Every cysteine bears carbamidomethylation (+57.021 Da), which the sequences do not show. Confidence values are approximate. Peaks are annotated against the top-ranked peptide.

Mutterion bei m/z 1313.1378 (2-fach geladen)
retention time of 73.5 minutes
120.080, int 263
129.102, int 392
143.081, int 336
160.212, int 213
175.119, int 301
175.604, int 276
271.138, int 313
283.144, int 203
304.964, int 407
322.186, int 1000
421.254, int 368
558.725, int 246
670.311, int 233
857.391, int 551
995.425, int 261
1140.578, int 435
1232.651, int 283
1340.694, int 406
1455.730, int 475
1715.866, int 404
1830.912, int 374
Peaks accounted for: 857.391 = y7 | 1140.578 = y10 +GLL | 1340.694 = y12 +SL | 1455.730 = y13 +D | 1715.866 = y15 +FI | 1830.912 = y16 +D | 129.102 = y1-H2O | 283.144 = a2 | 421.254 = int(GLLH) | 120.080 = imm F
Best match: FYQNNKDFIDSLGLLHEQNMAK (90%)
Mods: none
Molecular formula: C117H177N31O36S
Monoisotopic mass: 2624.2693 Da
Precursor mass error: -3.2 ppm
Backbone bonds with an ion: 6 of 21
Protein: Eukaryotic translation initiation factor 3 subunit M (Eif3m, Q99JX4)
Taxon: Mus musculus
Precursor neutral mass: 2624.261 Da

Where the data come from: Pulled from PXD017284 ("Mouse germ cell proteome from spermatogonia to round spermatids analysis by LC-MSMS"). The sample was taken from Mus musculus. Experimental condition: material: male germ cells; fraction: fraction 4. Proteolytic enzyme: trypsin. The instrument in this experiment was Q Exactive HF; ions were fragmented by HCD.